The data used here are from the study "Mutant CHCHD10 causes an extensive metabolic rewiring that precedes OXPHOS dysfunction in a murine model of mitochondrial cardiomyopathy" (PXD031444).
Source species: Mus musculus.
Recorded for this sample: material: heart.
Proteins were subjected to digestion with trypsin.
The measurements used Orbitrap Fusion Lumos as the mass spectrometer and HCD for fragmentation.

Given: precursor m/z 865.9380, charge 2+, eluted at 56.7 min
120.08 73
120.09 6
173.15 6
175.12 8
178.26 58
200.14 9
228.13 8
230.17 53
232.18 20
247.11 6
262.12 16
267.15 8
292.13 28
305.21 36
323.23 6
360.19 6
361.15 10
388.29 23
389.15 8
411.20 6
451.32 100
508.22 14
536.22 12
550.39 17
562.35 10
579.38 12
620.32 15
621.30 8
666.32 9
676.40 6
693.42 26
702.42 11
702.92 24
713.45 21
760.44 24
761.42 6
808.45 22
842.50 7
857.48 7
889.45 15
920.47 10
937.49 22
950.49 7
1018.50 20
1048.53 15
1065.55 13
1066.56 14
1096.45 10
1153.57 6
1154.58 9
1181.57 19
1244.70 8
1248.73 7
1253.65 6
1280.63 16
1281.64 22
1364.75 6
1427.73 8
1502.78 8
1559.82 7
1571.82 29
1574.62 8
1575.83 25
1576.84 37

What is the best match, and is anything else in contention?
#1 SGFFNLQEDNQK(+304.21) - 99%

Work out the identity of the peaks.
* 120.08 = immonium F
* 292.13 = b3
* 305.21 = intact tag
* 451.32 = y1
* 536.22 = b5-NH3
* 562.35 = y2-NH3
* 579.38 = y2
* 666.32 = b6
* 676.40 = y3-NH3
* 693.42 = y3
* 808.45 = y4
* 937.49 = y5
* 1048.53 = y6-NH3
* 1065.55 = y6
* 1066.56 = y6 isotope

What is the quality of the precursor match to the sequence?
Compared with the calculated m/z (865.9371), the error amounts to +1.1 ppm.

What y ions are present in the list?
y1, y2, y3, y4, y5 and y6.

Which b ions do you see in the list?
b3 and b6.

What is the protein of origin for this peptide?
Laminin subunit alpha-2 (Lama2, Q60675), residues 498 to 509.